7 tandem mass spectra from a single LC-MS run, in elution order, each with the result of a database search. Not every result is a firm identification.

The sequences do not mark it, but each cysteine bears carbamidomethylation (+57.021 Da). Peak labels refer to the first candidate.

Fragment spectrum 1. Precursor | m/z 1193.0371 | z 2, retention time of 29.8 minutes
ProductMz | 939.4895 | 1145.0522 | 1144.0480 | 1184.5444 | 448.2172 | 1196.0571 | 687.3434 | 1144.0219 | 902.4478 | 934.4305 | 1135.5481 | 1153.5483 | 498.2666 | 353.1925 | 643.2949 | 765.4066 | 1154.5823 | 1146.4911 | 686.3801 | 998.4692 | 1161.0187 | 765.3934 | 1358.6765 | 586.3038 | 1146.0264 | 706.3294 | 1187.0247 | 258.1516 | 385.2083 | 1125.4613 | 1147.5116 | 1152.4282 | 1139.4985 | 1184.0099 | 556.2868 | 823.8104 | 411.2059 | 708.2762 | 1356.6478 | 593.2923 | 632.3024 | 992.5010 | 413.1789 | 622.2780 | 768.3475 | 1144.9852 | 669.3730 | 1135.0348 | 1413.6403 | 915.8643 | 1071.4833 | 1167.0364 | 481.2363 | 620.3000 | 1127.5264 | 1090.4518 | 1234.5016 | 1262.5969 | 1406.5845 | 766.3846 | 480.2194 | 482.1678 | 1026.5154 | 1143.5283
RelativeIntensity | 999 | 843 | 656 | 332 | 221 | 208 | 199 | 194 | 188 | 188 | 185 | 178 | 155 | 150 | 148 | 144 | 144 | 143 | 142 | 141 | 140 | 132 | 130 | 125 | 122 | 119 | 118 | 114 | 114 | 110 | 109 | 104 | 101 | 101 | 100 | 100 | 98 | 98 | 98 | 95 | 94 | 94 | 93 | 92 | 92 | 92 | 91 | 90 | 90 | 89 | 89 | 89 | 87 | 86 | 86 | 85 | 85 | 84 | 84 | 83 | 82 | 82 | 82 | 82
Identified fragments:
y4 498.2666
y9 939.4895
b2 258.1516
b4 482.1678
b6 708.2762
y4-NH3 481.2363
parent-H3PO4++ 1144.0480
parent-NH3++ 1184.5444
int. PTVS 385.2083
Candidates: {"TRGS[Phospho]PEPSPEAAADGPTVSPPER": "weak, 45%", "T[Phospho]RGSPEPSPEAAADGPTVSPPER": "very weak, 10%"}
The fragments leave the site open.

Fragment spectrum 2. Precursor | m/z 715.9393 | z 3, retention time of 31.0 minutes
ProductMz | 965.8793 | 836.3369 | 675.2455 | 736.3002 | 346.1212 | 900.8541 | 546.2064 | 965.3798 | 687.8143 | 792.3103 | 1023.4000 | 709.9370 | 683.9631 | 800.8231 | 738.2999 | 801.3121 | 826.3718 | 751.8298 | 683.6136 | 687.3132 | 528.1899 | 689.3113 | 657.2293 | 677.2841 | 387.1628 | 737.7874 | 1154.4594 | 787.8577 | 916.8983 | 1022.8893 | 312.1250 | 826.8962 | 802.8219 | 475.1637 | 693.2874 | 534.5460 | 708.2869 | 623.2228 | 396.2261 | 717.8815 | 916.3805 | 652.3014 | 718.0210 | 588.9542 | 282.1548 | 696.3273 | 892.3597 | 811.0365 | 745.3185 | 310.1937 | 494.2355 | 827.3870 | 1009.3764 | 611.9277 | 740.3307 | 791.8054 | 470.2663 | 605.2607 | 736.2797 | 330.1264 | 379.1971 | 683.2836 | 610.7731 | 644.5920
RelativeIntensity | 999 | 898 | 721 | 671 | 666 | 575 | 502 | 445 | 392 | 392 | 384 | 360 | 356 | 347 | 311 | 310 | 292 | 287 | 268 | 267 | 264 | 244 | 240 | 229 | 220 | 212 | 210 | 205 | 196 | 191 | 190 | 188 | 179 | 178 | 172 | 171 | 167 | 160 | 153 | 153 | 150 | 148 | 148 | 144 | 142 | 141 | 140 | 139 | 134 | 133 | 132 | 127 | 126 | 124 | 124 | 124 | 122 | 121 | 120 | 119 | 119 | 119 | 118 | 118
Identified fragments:
y9 1154.4594
y12++ 736.3002
y13++ 800.8231
y14++ 836.3369
y15++ 900.8541
y16++ 965.3798
y17++ 1022.8893
b3 346.1212
b4 475.1637
b5 546.2064
b6 675.2455
y12-H3PO4++ 687.3132
y13-H3PO4++ 751.8298
y13-H2O++ 791.8054
y13-NH3++ 792.3103
y15-NH3++ 892.3597
y16-H3PO4++ 916.3805
b5-H2O 528.1899
b6-H2O 657.2293
parent-H3PO4+++ 683.2836
parent-H2O+++ 709.9370
int. EEA 330.1264
parent-H3PO4+++ isotope 683.6136
y12-H3PO4++ isotope 687.8143
y16++ isotope 965.8793
y17++ isotope 1023.4000
Candidates: {"TDEEAEGPYSDNEMLT[Phospho]HK": "weak, 55%", "TDEEAEGPYS[Phospho]DNEMLTHK": "very weak, 35%"}
The fragments leave the site open.

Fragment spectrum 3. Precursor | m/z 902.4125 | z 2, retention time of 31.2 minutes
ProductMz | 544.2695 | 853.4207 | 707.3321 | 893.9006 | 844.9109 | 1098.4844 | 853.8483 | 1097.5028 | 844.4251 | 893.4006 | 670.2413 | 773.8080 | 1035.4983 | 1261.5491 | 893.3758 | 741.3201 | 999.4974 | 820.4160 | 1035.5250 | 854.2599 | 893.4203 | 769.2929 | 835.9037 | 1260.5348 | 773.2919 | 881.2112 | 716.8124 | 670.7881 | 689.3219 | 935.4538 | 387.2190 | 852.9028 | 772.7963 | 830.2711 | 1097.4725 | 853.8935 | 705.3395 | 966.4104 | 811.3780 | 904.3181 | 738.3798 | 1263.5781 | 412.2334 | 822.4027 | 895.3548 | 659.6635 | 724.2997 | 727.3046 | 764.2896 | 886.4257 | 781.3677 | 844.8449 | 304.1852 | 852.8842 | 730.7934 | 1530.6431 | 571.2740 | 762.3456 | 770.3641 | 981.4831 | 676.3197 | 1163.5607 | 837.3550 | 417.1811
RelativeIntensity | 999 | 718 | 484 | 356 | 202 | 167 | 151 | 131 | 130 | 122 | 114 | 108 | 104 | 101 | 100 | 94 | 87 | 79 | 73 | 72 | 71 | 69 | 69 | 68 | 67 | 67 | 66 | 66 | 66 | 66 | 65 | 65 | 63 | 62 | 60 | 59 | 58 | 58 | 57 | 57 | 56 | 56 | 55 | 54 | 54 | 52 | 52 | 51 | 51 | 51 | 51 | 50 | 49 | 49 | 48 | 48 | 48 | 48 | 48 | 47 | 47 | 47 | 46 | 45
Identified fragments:
y6 544.2695
y7 707.3321
y8 820.4160
y10 1035.4983
b6 670.2413
b10 1097.4725
b11 1260.5348
y7-H2O 689.3219
b9-H3PO4 886.4257
b10-H3PO4 999.4974
b12-NH3++ 670.7881
parent-H3PO4++ 853.4207
parent-H2O++ 893.4006
parent-NH3++ 893.9006
b11 isotope 1261.5491
Candidates: {"KTSAS[Phospho]DVTNIYPGDAGK": "weak, 45%", "KTS[Phospho]ASDVTNIYPGDAGK": "very weak, 30%", "KT[Phospho]SASDVTNIYPGDAGK": "very weak, 15%"}
The fragments leave the site open.

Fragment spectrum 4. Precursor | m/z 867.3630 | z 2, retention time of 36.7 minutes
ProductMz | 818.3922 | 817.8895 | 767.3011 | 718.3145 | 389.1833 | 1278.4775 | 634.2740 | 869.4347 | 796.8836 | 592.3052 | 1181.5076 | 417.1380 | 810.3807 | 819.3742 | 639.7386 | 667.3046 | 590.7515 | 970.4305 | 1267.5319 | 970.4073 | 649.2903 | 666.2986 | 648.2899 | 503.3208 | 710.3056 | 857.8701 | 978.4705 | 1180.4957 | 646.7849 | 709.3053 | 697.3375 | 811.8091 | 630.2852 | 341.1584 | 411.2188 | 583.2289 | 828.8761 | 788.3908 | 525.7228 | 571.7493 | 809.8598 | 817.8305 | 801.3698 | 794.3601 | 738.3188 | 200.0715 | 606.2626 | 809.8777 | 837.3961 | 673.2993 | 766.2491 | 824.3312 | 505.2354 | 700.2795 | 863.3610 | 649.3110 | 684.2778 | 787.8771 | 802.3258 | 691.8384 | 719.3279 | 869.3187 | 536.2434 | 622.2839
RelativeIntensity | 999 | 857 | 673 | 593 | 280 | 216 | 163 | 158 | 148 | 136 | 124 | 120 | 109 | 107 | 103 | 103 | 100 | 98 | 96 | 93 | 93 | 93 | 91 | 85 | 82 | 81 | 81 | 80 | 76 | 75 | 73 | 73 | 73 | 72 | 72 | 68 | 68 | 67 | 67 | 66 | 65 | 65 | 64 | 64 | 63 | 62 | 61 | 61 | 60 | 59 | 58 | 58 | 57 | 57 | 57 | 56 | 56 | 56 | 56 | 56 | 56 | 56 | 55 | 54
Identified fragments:
y10 1278.4775
y10++ 639.7386
y13++ 767.3011
y10-H3PO4 1180.4957
y10-H3PO4++ 590.7515
y11-H3PO4 1267.5319
y11-H3PO4++ 634.2740
y13-H3PO4++ 718.3145
Candidates: {"SLPASPSTS[Phospho]DFCQTR": "very weak, 25%", "SLPASPS[Phospho]TSDFCQTR": "very weak, 15%", "SLPASPST[Phospho]SDFCQTR": "very weak, 10%", "SLPASPSTSDFCQT[Phospho]R": "very weak, 10%"}
The fragments leave the site open.

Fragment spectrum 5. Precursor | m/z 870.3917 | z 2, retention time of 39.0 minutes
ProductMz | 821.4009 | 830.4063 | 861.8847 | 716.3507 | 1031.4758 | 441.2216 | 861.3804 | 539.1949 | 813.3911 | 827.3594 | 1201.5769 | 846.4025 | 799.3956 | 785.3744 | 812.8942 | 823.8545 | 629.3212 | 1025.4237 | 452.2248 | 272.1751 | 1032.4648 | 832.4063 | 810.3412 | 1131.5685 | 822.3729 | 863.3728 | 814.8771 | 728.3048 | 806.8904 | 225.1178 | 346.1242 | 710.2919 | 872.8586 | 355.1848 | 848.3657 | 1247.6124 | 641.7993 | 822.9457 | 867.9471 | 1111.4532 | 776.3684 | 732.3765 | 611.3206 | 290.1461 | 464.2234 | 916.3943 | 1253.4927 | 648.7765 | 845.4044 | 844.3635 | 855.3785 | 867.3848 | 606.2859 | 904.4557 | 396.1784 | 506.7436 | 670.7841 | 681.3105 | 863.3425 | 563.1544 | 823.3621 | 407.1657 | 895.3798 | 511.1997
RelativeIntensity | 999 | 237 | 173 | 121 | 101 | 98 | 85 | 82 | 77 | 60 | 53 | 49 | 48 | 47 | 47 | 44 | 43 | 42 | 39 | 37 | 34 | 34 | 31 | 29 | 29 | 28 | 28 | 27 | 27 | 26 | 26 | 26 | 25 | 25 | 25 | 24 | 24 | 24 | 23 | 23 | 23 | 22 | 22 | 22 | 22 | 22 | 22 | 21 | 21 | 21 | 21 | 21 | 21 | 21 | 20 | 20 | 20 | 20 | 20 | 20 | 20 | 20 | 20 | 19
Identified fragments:
y2 290.1461
y5 629.3212
y6 716.3507
y7 845.4044
y8 1031.4758
y10 1201.5769
b4 539.1949
b7 895.3798
b9 1111.4532
b4-H3PO4 441.2216
b6-H3PO4 611.3206
a4 511.1997
a7 867.3848
parent-H3PO4++ 821.4009
parent-H2O++ 861.3804
parent-NH3++ 861.8847
Candidates: {"TRNS[Phospho]GIWESPELDR": "moderate, 70%", "T[Phospho]RNSGIWESPELDR": "very weak, 20%"}
The fragments leave the site open.

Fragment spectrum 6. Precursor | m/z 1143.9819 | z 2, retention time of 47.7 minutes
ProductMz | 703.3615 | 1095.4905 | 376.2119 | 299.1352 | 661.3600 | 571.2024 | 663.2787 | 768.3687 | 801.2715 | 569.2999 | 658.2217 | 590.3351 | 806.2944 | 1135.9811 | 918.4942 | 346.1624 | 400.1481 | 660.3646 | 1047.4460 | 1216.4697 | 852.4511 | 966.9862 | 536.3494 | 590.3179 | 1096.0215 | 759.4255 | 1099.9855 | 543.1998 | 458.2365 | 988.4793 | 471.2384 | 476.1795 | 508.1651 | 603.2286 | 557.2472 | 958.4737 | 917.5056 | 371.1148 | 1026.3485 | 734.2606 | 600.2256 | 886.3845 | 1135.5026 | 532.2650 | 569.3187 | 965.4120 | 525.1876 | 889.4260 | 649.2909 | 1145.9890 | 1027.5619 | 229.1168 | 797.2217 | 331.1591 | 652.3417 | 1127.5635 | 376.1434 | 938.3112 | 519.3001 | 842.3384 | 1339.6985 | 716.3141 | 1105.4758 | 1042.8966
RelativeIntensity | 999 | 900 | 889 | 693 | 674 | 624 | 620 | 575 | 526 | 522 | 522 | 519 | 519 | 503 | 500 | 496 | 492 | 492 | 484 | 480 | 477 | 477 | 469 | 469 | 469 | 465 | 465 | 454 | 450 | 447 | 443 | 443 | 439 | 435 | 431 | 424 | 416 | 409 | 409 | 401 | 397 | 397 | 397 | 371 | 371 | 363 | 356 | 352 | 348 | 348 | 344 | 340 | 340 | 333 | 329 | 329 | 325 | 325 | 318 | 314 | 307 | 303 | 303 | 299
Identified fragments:
y4 376.2119
y8 660.3646
y9 759.4255
y11 917.5056
b4-H2O 371.1148
b6-H2O 571.2024
b7-H3PO4 658.2217
Candidates: {"GDSEEAS[Phospho]GAEEEVGTVAAAATAGK": "very weak, 30%", "GDS[Phospho]EEASGAEEEVGTVAAAATAGK": "very weak, 25%"}
The fragments leave the site open.

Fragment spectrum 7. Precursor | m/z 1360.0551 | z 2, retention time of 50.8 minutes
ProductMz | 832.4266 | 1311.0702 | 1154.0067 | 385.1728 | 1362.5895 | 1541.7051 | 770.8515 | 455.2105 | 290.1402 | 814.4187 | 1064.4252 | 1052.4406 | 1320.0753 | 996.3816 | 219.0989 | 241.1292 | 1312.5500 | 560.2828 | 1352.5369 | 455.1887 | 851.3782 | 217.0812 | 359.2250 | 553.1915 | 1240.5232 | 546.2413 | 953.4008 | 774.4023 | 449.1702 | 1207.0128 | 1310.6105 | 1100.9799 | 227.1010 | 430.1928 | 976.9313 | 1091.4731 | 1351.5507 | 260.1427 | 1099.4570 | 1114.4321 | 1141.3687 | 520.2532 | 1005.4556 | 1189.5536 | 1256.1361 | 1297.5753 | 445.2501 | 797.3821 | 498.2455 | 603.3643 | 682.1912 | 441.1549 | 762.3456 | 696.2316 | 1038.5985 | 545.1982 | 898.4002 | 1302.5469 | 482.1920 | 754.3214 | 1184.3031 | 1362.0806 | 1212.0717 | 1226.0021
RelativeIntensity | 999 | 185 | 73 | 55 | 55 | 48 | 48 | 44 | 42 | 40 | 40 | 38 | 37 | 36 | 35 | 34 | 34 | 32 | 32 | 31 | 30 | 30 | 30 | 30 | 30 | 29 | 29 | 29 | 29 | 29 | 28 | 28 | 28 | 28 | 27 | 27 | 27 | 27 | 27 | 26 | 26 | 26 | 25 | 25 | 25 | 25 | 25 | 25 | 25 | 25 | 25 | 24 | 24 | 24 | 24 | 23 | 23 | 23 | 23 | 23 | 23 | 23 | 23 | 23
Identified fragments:
y2 290.1402
y7 832.4266
b9 996.3816
y7-H2O 814.4187
y20-H3PO4++ 1154.0067
b9-H3PO4 898.4002
parent-H3PO4++ 1311.0702
parent-NH3++ 1351.5507
int. ELDP 455.2105
Candidates: {"AQDS[Phospho]VGRSDNEMCELDPGQFIDR": "very weak, 35%", "AQDSVGRS[Phospho]DNEMCELDPGQFIDR": "very weak, 25%"}
The fragments leave the site open.

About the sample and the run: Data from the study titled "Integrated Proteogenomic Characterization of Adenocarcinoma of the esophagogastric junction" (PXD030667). The sample material stems from Homo sapiens. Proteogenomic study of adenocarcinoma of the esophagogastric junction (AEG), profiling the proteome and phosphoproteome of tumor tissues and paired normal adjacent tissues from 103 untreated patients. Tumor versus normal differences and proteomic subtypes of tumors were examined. Protein cleavage by trypsin. Spectrometer: autoflex.